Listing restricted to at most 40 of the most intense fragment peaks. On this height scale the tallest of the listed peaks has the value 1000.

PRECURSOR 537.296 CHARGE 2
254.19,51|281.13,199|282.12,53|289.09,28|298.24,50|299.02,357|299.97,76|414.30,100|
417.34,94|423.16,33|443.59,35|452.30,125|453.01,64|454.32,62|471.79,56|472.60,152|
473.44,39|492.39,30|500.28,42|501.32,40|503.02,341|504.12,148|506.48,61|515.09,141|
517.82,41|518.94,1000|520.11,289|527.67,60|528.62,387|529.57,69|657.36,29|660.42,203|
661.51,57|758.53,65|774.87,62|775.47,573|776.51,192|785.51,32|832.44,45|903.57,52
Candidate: (cam)-LKDNEKNR
Reliability: likely
Precursor neutral mass: 1072.577 Da
Labelled peaks: 289.09 -> y2 | 417.34 -> y3 | 660.42 -> y5 | 775.47 -> y6 | 903.57 -> y7 | 452.30 -> y7²⁺ | 414.30 -> b3 | 657.36 -> b5 | 785.51 -> b6 | 281.13 -> b2-H2O | 528.62 -> p-H2O²⁺ | 661.51 -> y5+i | 776.51 -> y6+i

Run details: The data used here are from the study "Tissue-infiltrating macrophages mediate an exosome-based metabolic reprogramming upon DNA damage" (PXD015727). Sample source (organism): Mus musculus. Experimental condition: run type: fraction series; material: bone marrow-derived macrophage conditioned medium; medium: serum-free medium; time: 24 hours culture; extract: SDS-PAGE gel slices, in-gel trypsin digest. Digestion was done with trypsin. Spectra were acquired on LTQ Orbitrap. Fragment tolerance: 0.5 m/z.